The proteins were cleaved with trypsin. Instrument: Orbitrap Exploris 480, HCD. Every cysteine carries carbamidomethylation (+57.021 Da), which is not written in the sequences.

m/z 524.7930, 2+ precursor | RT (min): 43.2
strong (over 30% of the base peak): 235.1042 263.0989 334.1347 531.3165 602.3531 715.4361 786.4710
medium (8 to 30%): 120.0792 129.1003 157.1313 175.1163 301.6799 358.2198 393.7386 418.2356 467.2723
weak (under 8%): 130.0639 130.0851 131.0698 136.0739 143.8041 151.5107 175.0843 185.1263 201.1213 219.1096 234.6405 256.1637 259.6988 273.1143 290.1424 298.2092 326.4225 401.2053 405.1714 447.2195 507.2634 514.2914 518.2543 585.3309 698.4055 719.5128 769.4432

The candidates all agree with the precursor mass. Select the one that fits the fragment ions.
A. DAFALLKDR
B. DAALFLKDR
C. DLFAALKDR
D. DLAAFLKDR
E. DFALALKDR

Answer: E

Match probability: 99%
Marked peaks: 175.1163 (y1+ +R), 290.1424 (y2+ +D), 418.2356 (y3+ +K), 531.3165 (y4+ +L), 602.3531 (y5+ +A), 301.6799 (y5++), 715.4361 (y6+ +L), 358.2198 (y6++), 786.4710 (y7+ +A), 393.7386 (y7++), 467.2723 (y8++ +F), 263.0989 (b2+ +DF), 334.1347 (b3+ +A), 447.2195 (b4+ +L), 518.2543 (b5+ +A), 273.1143 (y2-NH3+), 401.2053 (y3-NH3+), 514.2914 (y4-NH3+), 585.3309 (y5-NH3+), 698.4055 (y6-NH3+), 769.4432 (y7-NH3+), 235.1042 (a2+), 157.1313 (internal AL-CO), 185.1263 (internal AL), 219.1096 (internal FA), 256.1637 (internal ALA), 298.2092 (internal LAL), 120.0792 (imm F)